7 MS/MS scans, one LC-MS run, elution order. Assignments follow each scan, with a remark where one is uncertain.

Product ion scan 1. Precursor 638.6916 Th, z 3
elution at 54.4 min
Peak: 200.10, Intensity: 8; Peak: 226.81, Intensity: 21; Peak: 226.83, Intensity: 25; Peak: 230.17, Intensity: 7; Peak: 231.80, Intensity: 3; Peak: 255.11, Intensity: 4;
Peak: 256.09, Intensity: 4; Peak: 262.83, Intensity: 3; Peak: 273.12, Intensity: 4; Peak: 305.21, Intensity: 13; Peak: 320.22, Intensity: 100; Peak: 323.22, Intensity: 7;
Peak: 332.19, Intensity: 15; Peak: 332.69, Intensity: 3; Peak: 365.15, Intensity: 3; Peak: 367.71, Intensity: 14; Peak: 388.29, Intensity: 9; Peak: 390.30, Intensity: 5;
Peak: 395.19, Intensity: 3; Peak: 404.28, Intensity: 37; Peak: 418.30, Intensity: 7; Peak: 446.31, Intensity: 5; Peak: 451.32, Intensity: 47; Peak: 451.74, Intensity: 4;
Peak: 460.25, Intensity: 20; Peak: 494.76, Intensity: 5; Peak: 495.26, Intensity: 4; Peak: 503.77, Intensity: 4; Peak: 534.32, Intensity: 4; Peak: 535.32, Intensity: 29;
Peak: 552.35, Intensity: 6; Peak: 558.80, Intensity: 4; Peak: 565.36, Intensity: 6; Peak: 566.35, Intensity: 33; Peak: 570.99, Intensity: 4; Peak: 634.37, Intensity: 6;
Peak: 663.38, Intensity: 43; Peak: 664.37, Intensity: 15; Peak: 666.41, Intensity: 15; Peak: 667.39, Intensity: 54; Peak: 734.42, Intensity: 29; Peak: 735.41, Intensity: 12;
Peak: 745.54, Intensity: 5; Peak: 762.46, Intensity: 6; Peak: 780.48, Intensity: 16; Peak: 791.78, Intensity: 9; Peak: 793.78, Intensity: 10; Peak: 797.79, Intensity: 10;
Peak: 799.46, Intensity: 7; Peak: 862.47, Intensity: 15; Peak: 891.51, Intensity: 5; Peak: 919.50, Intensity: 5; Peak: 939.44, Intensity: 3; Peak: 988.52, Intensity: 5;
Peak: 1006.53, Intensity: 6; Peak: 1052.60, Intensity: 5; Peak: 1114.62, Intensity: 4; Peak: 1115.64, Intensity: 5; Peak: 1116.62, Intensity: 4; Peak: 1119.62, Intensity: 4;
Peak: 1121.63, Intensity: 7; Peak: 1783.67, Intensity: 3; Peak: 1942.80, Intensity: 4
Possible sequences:
* (tmtpro)-VMQAQGSQLTN(deam)K(tmtpro) - 0.99
Ions assigned: 451.32: y1+ +K(tmtpro), 566.35: y2+ +N(deam), 667.39: y3+ +T, 780.48: y4+ +L, 404.28: b1+ +(tmtpro)-V, 535.32: b2+ +M, 663.38: b3+ +Q, 734.42: b4+ +A, 862.47: b5+ +Q, 919.50: b6+ +G, 1006.53: b7+ +S, 762.46: y4-H2O+, 891.51: y5-NH3+, 988.52: b7-H2O+, 200.10: internal QA, 255.11: internal QGS-H2O, 273.12: internal QGS, 305.21: cleaved tag

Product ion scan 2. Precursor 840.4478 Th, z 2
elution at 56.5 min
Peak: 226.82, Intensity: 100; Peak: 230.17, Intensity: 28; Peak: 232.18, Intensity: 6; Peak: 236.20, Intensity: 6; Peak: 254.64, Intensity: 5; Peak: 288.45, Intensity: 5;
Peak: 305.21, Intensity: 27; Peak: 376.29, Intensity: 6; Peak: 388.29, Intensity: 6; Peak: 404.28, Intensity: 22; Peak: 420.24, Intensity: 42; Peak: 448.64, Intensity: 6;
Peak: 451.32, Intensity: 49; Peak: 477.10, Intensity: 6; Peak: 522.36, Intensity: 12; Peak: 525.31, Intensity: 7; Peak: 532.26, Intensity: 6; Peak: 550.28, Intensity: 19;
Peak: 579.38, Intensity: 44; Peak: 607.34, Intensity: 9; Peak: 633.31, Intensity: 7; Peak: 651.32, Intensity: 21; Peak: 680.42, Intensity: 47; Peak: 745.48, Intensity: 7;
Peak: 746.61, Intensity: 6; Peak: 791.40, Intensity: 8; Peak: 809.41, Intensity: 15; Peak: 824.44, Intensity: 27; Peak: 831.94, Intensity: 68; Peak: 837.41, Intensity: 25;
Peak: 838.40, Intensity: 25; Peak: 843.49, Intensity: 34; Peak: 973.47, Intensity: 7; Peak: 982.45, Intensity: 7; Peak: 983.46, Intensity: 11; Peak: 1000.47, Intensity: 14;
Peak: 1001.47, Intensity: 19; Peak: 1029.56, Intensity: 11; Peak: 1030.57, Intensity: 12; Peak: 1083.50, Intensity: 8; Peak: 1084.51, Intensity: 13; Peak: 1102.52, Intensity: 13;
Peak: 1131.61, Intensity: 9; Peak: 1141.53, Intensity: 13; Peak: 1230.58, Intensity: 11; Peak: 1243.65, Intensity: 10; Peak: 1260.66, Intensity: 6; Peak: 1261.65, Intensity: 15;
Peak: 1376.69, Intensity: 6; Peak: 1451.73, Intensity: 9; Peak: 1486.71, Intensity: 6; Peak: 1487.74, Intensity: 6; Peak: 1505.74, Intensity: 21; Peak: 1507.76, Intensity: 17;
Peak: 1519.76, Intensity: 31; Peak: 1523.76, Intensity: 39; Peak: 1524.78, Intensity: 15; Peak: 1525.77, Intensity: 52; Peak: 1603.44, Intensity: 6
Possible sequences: unknown

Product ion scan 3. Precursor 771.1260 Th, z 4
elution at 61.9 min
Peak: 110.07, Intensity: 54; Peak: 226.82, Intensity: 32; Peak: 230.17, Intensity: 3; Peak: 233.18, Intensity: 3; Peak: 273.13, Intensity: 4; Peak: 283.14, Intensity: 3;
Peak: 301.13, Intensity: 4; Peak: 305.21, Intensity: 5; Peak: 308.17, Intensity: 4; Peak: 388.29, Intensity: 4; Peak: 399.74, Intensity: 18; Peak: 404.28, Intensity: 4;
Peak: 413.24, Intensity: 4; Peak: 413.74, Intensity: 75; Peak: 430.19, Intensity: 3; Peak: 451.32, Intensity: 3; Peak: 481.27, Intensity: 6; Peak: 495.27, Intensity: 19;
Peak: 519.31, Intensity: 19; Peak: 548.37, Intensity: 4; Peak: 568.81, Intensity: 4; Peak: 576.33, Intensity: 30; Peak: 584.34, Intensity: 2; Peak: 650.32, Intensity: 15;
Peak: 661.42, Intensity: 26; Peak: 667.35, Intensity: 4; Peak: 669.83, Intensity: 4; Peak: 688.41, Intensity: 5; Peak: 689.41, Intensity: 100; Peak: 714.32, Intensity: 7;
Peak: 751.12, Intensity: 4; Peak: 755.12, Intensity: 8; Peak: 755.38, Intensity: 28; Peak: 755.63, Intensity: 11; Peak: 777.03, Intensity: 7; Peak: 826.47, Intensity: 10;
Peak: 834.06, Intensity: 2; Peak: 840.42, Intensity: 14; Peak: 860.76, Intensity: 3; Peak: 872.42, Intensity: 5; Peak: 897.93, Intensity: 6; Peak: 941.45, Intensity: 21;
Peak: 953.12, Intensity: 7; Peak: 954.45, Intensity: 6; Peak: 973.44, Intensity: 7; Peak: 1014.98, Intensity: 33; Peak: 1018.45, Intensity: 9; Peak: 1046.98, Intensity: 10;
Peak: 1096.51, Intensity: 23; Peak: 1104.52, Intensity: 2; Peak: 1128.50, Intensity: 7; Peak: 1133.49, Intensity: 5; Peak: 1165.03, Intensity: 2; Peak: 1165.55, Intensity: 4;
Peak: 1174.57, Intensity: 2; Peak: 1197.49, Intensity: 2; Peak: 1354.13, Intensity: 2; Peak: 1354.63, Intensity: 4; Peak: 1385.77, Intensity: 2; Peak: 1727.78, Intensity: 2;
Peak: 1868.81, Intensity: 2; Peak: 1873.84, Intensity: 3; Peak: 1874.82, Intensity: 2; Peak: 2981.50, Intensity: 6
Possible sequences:
* (tmtpro)-VDGLHYFSDNK(tmtpro)D(-h2o)VDGDQTYM(ox)R - 0.30
* (tmtpro)-VDGLHYFSDNK(tmtpro)DVD(-h2o)GDQTYM(ox)R - 0.30
* (tmtpro)-VDGLHYFSDNK(tmtpro)DVDGD(-h2o)QTYM(ox)R - 0.30
Positional isomers that this scan does not fully resolve.
Ions assigned (top candidate): 714.32: y5+, 1197.49: y10+, 872.42: y12++ +NK(tmtpro), 973.44: y14++ +SD, 1046.98: y15++ +F, 1128.50: y16++ +Y, 404.28: b1+ +(tmtpro)-V, 519.31: b2+ +D, 576.33: b3+ +G, 689.41: b4+ +L, 826.47: b5+ +H, 413.74: b5++, 495.27: b6++ +Y, 568.81: b7++ +F, 669.83: b9++ +SD, 650.32: y5-CH4SO+, 1133.49: y10-CH4SO+, 840.42: y12-CH4SO++, 941.45: y14-CH4SO++, 1014.98: y15-CH4SO++, 1096.51: y16-CH4SO++, 661.42: a4+, 755.12: p-CH4SO++++, 273.13: internal HY-CO, 301.13: internal HY, 308.17: internal GLH, 110.07: imm. H, 305.21: cleaved tag

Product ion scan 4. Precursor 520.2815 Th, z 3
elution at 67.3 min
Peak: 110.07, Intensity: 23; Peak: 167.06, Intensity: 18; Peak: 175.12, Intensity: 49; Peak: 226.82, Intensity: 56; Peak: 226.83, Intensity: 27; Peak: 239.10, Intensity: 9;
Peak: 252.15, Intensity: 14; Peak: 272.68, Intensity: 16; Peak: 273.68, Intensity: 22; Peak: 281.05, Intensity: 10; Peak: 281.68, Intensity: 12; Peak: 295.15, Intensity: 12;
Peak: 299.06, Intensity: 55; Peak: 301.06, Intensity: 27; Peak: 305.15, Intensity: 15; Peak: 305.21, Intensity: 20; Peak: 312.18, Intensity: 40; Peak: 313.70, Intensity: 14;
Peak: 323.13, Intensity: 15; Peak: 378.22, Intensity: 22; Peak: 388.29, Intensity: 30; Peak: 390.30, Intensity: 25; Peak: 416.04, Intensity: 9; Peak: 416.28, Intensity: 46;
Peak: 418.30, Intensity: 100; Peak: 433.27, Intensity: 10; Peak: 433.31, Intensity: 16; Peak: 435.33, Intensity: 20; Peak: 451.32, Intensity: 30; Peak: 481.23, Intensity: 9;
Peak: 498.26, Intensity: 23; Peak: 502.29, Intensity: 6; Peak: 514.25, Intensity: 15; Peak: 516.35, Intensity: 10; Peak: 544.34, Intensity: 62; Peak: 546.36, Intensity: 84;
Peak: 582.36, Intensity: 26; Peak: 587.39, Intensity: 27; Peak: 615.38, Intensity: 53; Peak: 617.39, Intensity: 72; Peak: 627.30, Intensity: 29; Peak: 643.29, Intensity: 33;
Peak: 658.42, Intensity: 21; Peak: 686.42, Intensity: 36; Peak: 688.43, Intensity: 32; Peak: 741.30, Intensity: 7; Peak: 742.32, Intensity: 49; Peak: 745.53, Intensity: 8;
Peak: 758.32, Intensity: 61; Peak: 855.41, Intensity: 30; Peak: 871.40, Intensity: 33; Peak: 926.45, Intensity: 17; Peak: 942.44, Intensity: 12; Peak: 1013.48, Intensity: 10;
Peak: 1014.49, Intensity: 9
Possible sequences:
* (tmtpro)-IQAALDEW(ox)HR - 0.50
Ions assigned: 175.12: y1+ +R, 312.18: y2+ +H, 514.25: y3+ +W(ox), 643.29: y4+ +E, 758.32: y5+ +D, 871.40: y6+ +L, 942.44: y7+ +A, 1013.48: y8+ +A, 418.30: b1+ +(tmtpro)-I, 546.36: b2+ +Q, 617.39: b3+ +A, 688.43: b4+ +A, 295.15: y2-NH3+, 741.30: y5-NH3+, 390.30: a1+, 110.07: imm. H, 305.21: cleaved tag

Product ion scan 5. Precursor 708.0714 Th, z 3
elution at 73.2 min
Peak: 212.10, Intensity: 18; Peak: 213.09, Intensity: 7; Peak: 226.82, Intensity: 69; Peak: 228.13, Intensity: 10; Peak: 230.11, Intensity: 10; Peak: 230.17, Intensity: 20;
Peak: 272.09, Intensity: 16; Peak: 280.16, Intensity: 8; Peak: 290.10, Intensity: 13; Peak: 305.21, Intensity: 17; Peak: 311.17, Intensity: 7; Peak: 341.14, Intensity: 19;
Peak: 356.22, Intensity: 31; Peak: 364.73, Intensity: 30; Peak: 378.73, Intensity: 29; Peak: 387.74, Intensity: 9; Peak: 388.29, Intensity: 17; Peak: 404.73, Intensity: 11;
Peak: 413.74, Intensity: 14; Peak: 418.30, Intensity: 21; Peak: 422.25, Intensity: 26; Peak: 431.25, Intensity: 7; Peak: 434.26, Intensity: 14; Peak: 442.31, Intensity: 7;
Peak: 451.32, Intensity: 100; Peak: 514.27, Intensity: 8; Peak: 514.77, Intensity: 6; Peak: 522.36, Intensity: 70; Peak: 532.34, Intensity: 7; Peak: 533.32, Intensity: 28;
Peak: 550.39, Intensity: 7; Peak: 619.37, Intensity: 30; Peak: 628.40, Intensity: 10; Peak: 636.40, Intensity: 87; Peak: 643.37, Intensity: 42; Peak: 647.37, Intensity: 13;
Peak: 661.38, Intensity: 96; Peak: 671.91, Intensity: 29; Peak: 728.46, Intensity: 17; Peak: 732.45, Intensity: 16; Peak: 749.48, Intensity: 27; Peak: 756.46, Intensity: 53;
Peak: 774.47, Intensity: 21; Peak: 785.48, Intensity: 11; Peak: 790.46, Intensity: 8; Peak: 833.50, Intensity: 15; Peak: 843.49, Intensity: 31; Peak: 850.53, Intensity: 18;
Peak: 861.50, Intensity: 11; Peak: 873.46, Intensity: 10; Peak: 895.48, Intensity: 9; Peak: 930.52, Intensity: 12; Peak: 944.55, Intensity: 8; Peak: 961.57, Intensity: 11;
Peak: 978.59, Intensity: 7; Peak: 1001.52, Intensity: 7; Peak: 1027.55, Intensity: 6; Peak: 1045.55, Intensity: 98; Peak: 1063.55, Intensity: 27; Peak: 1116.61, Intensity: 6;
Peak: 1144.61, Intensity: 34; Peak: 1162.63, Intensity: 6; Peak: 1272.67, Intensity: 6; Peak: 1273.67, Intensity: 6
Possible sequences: unknown

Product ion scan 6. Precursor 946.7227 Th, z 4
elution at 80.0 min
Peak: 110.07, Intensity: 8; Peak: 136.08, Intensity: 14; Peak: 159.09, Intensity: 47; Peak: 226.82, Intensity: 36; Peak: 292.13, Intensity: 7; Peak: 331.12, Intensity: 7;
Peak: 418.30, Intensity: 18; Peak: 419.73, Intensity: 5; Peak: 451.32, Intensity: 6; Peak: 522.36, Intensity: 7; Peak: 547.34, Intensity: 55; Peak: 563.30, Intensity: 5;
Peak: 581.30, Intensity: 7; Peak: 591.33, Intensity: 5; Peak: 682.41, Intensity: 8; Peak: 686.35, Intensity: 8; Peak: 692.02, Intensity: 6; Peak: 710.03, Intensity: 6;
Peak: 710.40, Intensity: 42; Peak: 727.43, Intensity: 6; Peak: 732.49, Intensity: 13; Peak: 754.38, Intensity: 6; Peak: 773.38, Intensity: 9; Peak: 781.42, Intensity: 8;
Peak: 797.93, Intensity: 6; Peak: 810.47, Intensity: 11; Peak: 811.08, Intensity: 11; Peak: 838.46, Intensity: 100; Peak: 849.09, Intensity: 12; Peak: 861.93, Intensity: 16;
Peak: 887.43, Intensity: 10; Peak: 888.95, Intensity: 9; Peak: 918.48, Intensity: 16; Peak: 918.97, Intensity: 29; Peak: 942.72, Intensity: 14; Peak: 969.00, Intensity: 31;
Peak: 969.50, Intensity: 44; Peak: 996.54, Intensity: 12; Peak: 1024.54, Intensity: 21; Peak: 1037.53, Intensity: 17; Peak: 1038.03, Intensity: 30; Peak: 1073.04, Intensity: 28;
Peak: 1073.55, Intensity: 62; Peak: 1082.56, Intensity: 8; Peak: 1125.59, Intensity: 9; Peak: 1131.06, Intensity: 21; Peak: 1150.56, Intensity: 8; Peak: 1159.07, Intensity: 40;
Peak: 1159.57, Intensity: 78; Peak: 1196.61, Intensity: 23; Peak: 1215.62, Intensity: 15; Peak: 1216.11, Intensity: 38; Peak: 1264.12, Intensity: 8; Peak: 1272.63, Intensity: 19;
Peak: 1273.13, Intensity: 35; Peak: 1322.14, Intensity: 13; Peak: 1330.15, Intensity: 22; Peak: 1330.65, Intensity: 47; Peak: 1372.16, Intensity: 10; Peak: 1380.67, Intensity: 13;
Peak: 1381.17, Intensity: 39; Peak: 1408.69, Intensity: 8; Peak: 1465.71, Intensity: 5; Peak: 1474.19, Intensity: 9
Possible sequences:
* (tmtpro)-LEYQWTN(deam)NIGDAHTIGTRPDNGMLSLGVSYR - 0.55
* (tmtpro)-LEYQWTNN(deam)IGDAHTIGTRPDNGMLSLGVSYR - 0.35
Positional isomers that this scan does not fully resolve.
Ions assigned (top candidate): 581.30: y5+, 781.42: y7+ +SL, 1082.56: y10+ +GML, 1196.61: y11+ +N, 1408.69: y13+ +PD, 861.93: y16++ +GTR, 918.48: y17++ +I, 969.00: y18++ +T, 1037.53: y19++ +H, 692.02: y19+++, 1073.04: y20++ +A, 1159.07: y22++ +GD, 1215.62: y23++ +I, 1272.63: y24++ +N, 1330.15: y25++ +N(deam), 1380.67: y26++ +T, 418.30: b1+ +(tmtpro)-L, 547.34: b2+ +E, 710.40: b3+ +Y, 838.46: b4+ +Q, 1024.54: b5+ +W, 1125.59: b6+ +T, 563.30: y5-H2O+, 1150.56: y22-NH3++, 1264.12: y24-NH3++, 1372.16: y26-NH3++, 682.41: a3+, 810.47: a4+, 292.13: internal YQ, 331.12: internal TN(deam)N, 110.07: imm. H, 136.08: imm. Y, 159.09: imm. W, 918.97: y17++ 13C, 969.50: y18++ 13C, 1038.03: y19++ 13C, 1073.55: y20++ 13C, 1159.57: y22++ 13C, 1216.11: y23++ 13C, 1273.13: y24++ 13C, 1330.65: y25++ 13C, 1381.17: y26++ 13C

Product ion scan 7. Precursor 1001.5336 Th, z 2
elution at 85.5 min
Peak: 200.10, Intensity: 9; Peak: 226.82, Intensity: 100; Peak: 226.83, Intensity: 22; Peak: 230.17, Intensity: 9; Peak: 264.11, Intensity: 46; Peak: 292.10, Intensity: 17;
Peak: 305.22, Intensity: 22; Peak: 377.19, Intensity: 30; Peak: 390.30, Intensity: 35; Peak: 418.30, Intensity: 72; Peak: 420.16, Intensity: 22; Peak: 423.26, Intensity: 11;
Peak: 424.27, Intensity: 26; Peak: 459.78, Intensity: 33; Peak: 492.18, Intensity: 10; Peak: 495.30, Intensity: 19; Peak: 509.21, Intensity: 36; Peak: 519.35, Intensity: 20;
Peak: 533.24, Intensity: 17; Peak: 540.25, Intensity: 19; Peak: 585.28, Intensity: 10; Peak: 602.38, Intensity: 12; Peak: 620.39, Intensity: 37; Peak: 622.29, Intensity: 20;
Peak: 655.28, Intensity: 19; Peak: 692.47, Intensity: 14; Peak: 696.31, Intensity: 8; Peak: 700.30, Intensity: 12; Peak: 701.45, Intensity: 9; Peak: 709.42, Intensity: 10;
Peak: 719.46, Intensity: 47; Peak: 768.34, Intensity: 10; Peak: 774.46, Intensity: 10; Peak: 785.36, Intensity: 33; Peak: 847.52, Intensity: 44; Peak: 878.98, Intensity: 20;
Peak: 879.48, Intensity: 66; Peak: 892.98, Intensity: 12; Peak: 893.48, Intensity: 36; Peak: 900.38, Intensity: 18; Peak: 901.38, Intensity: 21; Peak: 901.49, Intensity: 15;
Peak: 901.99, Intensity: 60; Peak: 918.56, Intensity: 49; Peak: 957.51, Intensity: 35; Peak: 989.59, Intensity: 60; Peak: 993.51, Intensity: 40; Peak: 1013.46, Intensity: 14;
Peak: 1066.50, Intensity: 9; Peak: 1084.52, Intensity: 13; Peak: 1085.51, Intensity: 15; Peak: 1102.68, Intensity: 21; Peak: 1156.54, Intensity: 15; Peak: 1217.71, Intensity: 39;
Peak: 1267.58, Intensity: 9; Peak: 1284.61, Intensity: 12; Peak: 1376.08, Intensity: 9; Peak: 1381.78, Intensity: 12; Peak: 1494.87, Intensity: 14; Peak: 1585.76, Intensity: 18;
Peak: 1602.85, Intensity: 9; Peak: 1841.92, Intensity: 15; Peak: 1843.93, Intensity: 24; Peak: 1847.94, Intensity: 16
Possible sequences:
* (tmtpro)-ITTVQAAIDYIN(-nh3)GHQA - 0.65
* (tmtpro)-ITTVQAAIDYINGHQ(-nh3)A - 0.10
Positional isomers that this scan does not fully resolve.
Ions assigned (top candidate): 509.21: y5+, 622.29: y6+ +I, 785.36: y7+ +Y, 900.38: y8+ +D, 1013.46: y9+ +I, 1084.52: y10+ +A, 418.30: b1+ +(tmtpro)-I, 519.35: b2+ +T, 620.39: b3+ +T, 719.46: b4+ +V, 847.52: b5+ +Q, 918.56: b6+ +A, 989.59: b7+ +A, 1102.68: b8+ +I, 1217.71: b9+ +D, 892.98: b14++, 200.10: y2-H2O+, 492.18: y5-NH3+, 768.34: y7-NH3+, 1066.50: y10-H2O+, 602.38: b3-H2O+, 701.45: b4-H2O+, 390.30: a1+, 292.10: internal N(-nh3)GH, 420.16: internal N(-nh3)GHQ, 305.22: cleaved tag, 1085.51: y10+ 13C

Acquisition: Digest: trypsin. Measured on Orbitrap Fusion Lumos.